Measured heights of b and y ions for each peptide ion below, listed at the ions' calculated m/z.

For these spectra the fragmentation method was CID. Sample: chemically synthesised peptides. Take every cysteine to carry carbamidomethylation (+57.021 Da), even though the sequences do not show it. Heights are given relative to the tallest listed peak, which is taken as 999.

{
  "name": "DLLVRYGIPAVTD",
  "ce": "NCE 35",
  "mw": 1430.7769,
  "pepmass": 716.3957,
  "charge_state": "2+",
  "msms": [[235.0925, 40, "y2"], [334.1609, 20, "y3"], [342.2024, 20, "b3"], [441.2708, 20, "b4"], [502.2508, 729, "y5"], [514.3004, 10, "b9^2"], [549.8190, 30, "b10^2"], [597.3719, 40, "b5"], [599.3531, 130, "b11^2"], [602.3402, 30, "y11^2"], [615.3348, 60, "y6"], [649.8770, 240, "b12^2"], [658.8823, 20, "y12^2"], [672.3563, 40, "y7"], [760.4352, 30, "b6"], [817.4567, 60, "b7"], [835.4196, 30, "y8"], [930.5407, 999, "b8"], [991.5208, 50, "y9"], [1090.5891, 20, "y10"], [1098.6306, 40, "b10"], [1197.6990, 170, "b11"]]
}

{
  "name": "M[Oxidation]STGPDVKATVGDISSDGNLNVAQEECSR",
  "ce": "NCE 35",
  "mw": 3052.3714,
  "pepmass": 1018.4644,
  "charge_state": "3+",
  "msms": [[393.1439, 20, "b4"], [416.6971, 10, "b8^2"], [422.1816, 80, "y3"], [440.1849, 20, "y7^2"], [452.2157, 10, "b9^2"], [490.1966, 10, "b5"], [502.7395, 20, "b10^2"], [546.7405, 20, "y9^2"], [551.2242, 150, "y4"], [552.2737, 70, "b11^2"], [603.2826, 20, "y10^2"], [605.2236, 70, "b6"], [638.2979, 70, "b13^2"], [660.3041, 20, "y11^2"], [680.2668, 340, "y5"], [688.8148, 50, "y12^2"], [704.2920, 70, "b7"], [738.3560, 50, "b15^2"], [746.3282, 40, "y13^2"], [781.8719, 30, "b16^2"], [789.8443, 130, "y14^2"], [808.3254, 330, "y6"], [832.3869, 50, "b8"], [833.3603, 130, "y15^2"], [839.3854, 160, "b17^2"], [867.8962, 50, "b18^2"], [879.3625, 999, "y7"], [889.9023, 90, "y16^2"], [903.4241, 70, "b9"], [924.9177, 90, "b19^2"], [947.4158, 60, "y17^2"], [975.9265, 210, "y18^2"], [978.4309, 400, "y8"], [981.4597, 569, "b20^2"], [1004.4717, 110, "b10"], [1025.4607, 20, "y19^2"], [1038.4811, 110, "b21^2"], [1075.9846, 60, "y20^2"], [1088.0154, 579, "b22^2"], [1092.4739, 589, "y9"], [1103.5402, 150, "b11"], [1111.5032, 20, "y21^2"], [1123.5339, 190, "b23^2"], [1160.5616, 40, "b12"], [1175.5507, 110, "y22^2"], [1187.5632, 230, "b24^2"], [1205.5579, 140, "y10"], [1225.0848, 170, "y23^2"], [1252.0845, 90, "b25^2"], [1275.5885, 90, "b13"], [1282.5983, 30, "y24^2"], [1316.6058, 90, "b26^2"], [1319.6008, 70, "y11"], [1331.1246, 40, "y25^2"], [1359.6354, 140, "y26^2"], [1376.6223, 120, "y12"], [1388.6726, 150, "b14"], [1396.6211, 80, "b27^2"], [1410.1593, 50, "y27^2"], [1440.1371, 50, "b28^2"], [1453.6753, 10, "y28^2"], [1475.7046, 30, "b15"], [1491.6493, 50, "y13"], [1562.7367, 40, "b16"], [1578.6813, 30, "y14"], [1665.7133, 60, "y15"], [1677.7635, 30, "b17"]]
}

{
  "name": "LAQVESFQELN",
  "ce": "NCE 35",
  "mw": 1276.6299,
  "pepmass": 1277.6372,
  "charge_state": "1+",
  "msms": [[541.2980, 40, "b5"], [628.3301, 80, "b6"], [650.3144, 10, "y5"], [737.3464, 20, "y6"], [775.3985, 190, "b7"], [866.3890, 50, "y7"], [903.4570, 240, "b8"], [965.4575, 30, "y8"], [1032.4996, 669, "b9"], [1093.5160, 50, "y9"], [1145.5837, 999, "b10"]]
}

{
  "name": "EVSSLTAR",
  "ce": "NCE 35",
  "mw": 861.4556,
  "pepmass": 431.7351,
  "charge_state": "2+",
  "msms": [[175.1190, 110, "y1"], [229.1183, 90, "b2"], [246.1561, 390, "y2"], [316.1503, 20, "b3"], [317.6796, 300, "y6^2"], [347.2037, 999, "y3"], [367.2138, 150, "y7^2"], [403.1823, 20, "b4"], [460.2878, 410, "y4"], [516.2664, 20, "b5"], [547.3198, 170, "y5"], [634.3519, 350, "y6"]]
}

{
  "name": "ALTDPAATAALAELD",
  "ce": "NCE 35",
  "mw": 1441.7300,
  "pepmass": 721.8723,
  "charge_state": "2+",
  "msms": [[247.1288, 233, "y2"], [286.1761, 67, "b3"], [376.1714, 266, "y3"], [401.2031, 133, "b4"], [447.2086, 333, "y4"], [498.2558, 67, "b5"], [560.2926, 366, "y5"], [569.2930, 266, "b6"], [631.3297, 500, "y6"], [640.3301, 899, "b7"], [702.3668, 999, "y7"], [741.3777, 599, "b8"], [803.4146, 566, "y8"], [812.4149, 333, "b9"], [874.4517, 233, "y9"], [883.4520, 333, "b10"], [996.5360, 632, "b11"], [1042.5415, 233, "y11"], [1067.5731, 766, "b12"], [1157.5685, 67, "y12"], [1196.6157, 766, "b13"]]
}

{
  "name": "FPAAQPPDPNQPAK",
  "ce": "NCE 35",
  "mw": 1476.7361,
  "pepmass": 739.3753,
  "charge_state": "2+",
  "msms": [[245.1284, 20, "b2"], [315.2027, 40, "y3"], [316.1656, 40, "b3"], [387.2027, 50, "b4"], [482.2484, 30, "y9^2"], [515.2612, 350, "b5"], [612.3140, 20, "b6"], [654.3569, 420, "y6"], [769.3839, 10, "y7"], [824.3937, 280, "b8"], [866.4366, 60, "y8"], [963.4894, 999, "y9"], [1091.5480, 40, "y10"], [1162.5851, 40, "y11"], [1163.5480, 70, "b11"], [1233.6222, 20, "y12"], [1331.6378, 10, "b13"]]
}

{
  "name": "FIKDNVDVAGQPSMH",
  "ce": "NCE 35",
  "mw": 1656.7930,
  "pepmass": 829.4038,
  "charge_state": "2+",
  "msms": [[261.1598, 10, "b2"], [287.1172, 50, "y2"], [374.1493, 30, "y3"], [389.2547, 20, "b3"], [471.2020, 999, "y4"], [504.2816, 90, "b4"], [530.2771, 10, "b10^2"], [599.2606, 30, "y5"], [618.3246, 90, "b5"], [642.8328, 20, "b12^2"], [656.2820, 529, "y6"], [686.3488, 10, "b13^2"], [699.3275, 899, "y13^2"], [717.3930, 300, "b6"], [727.3192, 669, "y7"], [751.8690, 70, "b14^2"], [755.8696, 50, "y14^2"], [931.4883, 380, "b8"], [941.4146, 490, "y9"], [1002.5255, 320, "b9"], [1040.4829, 130, "y10"], [1059.5470, 90, "b10"], [1154.5259, 170, "y11"], [1187.6055, 819, "b11"], [1269.5529, 300, "y12"], [1284.6583, 10, "b12"], [1371.6903, 40, "b13"], [1397.6478, 50, "y13"], [1502.7308, 210, "b14"]]
}

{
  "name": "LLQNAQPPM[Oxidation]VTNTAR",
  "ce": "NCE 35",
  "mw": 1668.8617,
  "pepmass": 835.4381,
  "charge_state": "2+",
  "msms": [[355.2340, 10, "b3"], [461.2467, 20, "y4"], [469.2769, 10, "b4"], [501.7555, 20, "y9^2"], [540.3140, 110, "b5"], [562.2944, 30, "y5"], [661.3628, 10, "y6"], [668.3726, 250, "b6"], [722.3541, 50, "y13^2"], [765.4254, 10, "b7"], [905.4509, 30, "y8"], [1002.5037, 999, "y9"], [1108.5819, 20, "b10"], [1130.5623, 110, "y10"], [1201.5994, 30, "y11"], [1209.6296, 10, "b11"], [1315.6423, 30, "y12"]]
}

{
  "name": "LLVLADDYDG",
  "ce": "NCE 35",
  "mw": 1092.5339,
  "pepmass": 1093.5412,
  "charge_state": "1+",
  "msms": [[326.2438, 30, "b3"], [439.3279, 60, "b4"], [510.3650, 110, "b5"], [584.1835, 20, "y5"], [625.3920, 150, "b6"], [655.2206, 140, "y6"], [740.4189, 330, "b7"], [768.3046, 450, "y7"], [867.3730, 210, "y8"], [903.4822, 759, "b8"], [980.4571, 20, "y9"], [1018.5092, 999, "b9"]]
}

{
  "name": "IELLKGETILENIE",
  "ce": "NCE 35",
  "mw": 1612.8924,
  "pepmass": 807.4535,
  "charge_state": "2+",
  "msms": [[243.1339, 30, "b2"], [261.1445, 30, "y2"], [356.2180, 60, "b3"], [375.1874, 40, "y3"], [442.7580, 50, "b8^2"], [469.3021, 60, "b4"], [504.2300, 50, "y4"], [555.8421, 10, "b10^2"], [597.3970, 50, "b5"], [617.3141, 200, "y5"], [620.3634, 80, "b11^2"], [629.8481, 20, "y11^2"], [654.4185, 40, "b6"], [677.3848, 280, "b12^2"], [686.3901, 80, "y12^2"], [730.3981, 70, "y6"], [733.9269, 999, "b13^2"], [750.9114, 20, "y13^2"], [783.4611, 110, "b7"], [831.4458, 40, "y7"], [884.5088, 100, "b8"], [997.5928, 460, "b9"], [1017.5099, 60, "y9"], [1110.6769, 210, "b10"], [1145.6049, 50, "y10"], [1239.7195, 160, "b11"], [1258.6890, 30, "y11"], [1353.7625, 100, "b12"], [1371.7729, 20, "y12"]]
}

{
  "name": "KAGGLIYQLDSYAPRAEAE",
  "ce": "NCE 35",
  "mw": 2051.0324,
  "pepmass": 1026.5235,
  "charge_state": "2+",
  "msms": [[427.2664, 60, "b5"], [530.2953, 10, "b10^2"], [540.3504, 150, "b6"], [575.2784, 60, "y5"], [655.3430, 20, "b12^2"], [672.3311, 559, "y6"], [675.3203, 30, "y12^2"], [703.4138, 120, "b7"], [743.3682, 350, "y7"], [813.3939, 30, "y14^2"], [817.4385, 50, "b15^2"], [831.4723, 110, "b8"], [852.9570, 30, "b16^2"], [906.4316, 140, "y8"], [917.4783, 260, "b17^2"], [926.9574, 20, "y17^2"], [944.5564, 150, "b9"], [952.9969, 130, "b18^2"], [962.4760, 60, "y18^2"], [993.4636, 999, "y9"], [1059.5834, 480, "b10"], [1108.4906, 430, "y10"], [1146.6154, 40, "b11"], [1221.5746, 360, "y11"], [1309.6787, 140, "b12"], [1349.6332, 250, "y12"], [1380.7158, 290, "b13"], [1477.7686, 30, "b14"], [1512.6965, 649, "y13"], [1625.7805, 180, "y14"], [1738.8646, 20, "y15"], [1795.8861, 30, "y16"], [1852.9076, 60, "y17"], [1923.9447, 40, "y18"]]
}

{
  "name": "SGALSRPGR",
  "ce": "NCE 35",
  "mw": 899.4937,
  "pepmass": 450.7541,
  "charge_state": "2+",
  "msms": [[145.0608, 180, "b2"], [175.1190, 330, "y1"], [216.0979, 509, "b3"], [232.1404, 30, "y2"], [243.1508, 80, "y4^2"], [286.6612, 110, "b6^2"], [329.1932, 999, "y3"], [335.1876, 140, "b7^2"], [343.2088, 200, "y6^2"], [363.6983, 20, "b8^2"], [378.7274, 220, "y7^2"], [407.2381, 200, "y8^2"], [416.2140, 130, "b5"], [485.2943, 60, "y4"], [572.3263, 719, "y5"], [669.3679, 140, "b7"], [685.4104, 50, "y6"], [726.3893, 220, "b8"]]
}

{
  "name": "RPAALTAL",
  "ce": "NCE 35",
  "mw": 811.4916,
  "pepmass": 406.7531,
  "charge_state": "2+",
  "msms": [[132.1019, 221, "y1"], [203.1390, 285, "y2"], [254.1611, 39, "b2"], [304.1867, 143, "y3"], [305.6872, 65, "b6^2"], [341.2057, 623, "b7^2"], [396.2354, 78, "b4"], [417.2708, 52, "y4"], [509.3195, 246, "b5"], [610.3671, 506, "b6"], [681.4042, 999, "b7"]]
}